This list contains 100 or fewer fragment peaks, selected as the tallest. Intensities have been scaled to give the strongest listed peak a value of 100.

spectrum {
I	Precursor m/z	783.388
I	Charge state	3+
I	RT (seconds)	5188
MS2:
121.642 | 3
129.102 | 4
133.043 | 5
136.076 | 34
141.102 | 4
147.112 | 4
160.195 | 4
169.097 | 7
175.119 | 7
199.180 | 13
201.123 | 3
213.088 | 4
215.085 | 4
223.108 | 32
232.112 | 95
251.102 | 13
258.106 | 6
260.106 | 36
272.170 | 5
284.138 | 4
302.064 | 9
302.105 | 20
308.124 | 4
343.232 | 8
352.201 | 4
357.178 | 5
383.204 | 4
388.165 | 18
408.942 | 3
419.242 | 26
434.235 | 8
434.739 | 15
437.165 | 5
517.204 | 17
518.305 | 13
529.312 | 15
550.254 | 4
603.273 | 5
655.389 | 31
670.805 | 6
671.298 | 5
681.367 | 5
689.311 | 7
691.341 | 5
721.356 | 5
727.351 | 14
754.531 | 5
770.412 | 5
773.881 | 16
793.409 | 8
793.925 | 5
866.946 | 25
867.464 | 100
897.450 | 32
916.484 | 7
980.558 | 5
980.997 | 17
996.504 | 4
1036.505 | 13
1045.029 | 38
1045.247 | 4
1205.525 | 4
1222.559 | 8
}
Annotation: y1 +R (175.119), y2 +P (272.170), y6 (655.389), y7 +D (770.412), y8 +P (867.464), y8 2+ (434.235), y9 +L (980.558), y14 2+ (793.409), y15 2+ +F (866.946), y16 2+ +V (916.484), y17 2+ +E (980.997), y18 2+ +Q (1045.029), b2 +C(+57.02)V (260.106), b3 +Q (388.165), b4 +E (517.204), b10 (1205.525), b10 2+ (603.273), y18-NH3 2+ (1036.505), a1 (133.043), a2 (232.112), PD internal (213.088), QE internal (258.106), VQE internal (357.178), imm. Y (136.076)
Putative peptide: C(+57.02)VQEVFGDRNYLPDGNLVPR (near certain, 99%)
Modified residues: carbamidomethylation on C1
Elemental formula: C102H158N30O32S
Bonds covered: 12 of 19
Taxon: Liquorilactobacillus hordei
Precursor neutral mass: 2347.142 Da
Order not shown by the fragments: C1-V2, G7-N10, G15-V18

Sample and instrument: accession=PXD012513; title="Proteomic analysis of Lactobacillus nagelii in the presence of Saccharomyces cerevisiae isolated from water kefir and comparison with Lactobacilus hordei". Protein digestion was performed with trypsin. How were the spectra acquired? On Q Exactive HF, using HCD.